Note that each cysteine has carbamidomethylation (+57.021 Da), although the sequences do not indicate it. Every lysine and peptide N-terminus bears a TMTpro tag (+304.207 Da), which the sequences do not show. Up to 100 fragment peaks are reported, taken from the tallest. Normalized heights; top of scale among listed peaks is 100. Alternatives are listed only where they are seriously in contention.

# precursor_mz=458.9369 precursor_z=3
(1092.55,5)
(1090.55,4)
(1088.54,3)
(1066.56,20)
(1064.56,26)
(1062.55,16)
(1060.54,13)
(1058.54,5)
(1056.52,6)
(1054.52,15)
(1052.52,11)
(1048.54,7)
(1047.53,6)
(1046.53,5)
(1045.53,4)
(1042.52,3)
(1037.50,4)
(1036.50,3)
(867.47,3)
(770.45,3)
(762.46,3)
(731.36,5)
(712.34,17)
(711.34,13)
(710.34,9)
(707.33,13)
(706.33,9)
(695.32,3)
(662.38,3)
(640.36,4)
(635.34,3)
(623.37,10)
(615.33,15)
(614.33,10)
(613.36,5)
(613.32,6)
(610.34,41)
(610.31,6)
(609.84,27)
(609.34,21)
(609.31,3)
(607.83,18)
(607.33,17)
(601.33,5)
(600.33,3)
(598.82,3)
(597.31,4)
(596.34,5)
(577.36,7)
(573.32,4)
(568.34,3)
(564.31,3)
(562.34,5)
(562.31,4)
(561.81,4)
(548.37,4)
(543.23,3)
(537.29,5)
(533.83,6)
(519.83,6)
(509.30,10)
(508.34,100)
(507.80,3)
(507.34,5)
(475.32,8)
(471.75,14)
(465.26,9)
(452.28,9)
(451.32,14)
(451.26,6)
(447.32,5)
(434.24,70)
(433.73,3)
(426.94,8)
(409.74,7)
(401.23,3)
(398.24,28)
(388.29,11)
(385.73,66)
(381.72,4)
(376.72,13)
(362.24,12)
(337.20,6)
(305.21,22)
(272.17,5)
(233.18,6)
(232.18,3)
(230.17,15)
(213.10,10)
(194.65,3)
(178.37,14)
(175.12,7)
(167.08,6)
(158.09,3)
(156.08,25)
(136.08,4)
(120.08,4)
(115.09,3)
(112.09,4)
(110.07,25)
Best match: FGSRN(deam)GK (0.99)
Molecular formula: C48[13C]14H101N13[15N]4O17 | Calculated mass: 1373.7912 Da | Share of listed intensity explained: 25% | Cleavages seen: 6 of 6 | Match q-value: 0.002 | Protein: Peptidyl-prolyl cis-trans isomerase A (Ppia, P17742) | Organism: Mus musculus | Neutral mass: 1373.789 Da | Order not shown by the fragments: none
Assigned peaks:
451.32	y1
508.34	y2
623.37	y3
452.28	b1
509.30	b2
596.34	b3
376.72	b4²⁺
867.47	b5
434.24	b5²⁺
381.72	y4-NH3²⁺
568.34	a3
112.09	imm. R-NH3
120.08	imm. F
305.21	cleaved tag

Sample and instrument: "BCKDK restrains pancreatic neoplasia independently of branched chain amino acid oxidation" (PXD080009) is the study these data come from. Derived from Mus musculus. Sample details: material: pancreas tissue; extract: phosphopeptide enrichment (Fe-NTA). Protease used: trypsin. Precursors were fragmented using HCD; instrument: Orbitrap Fusion Lumos.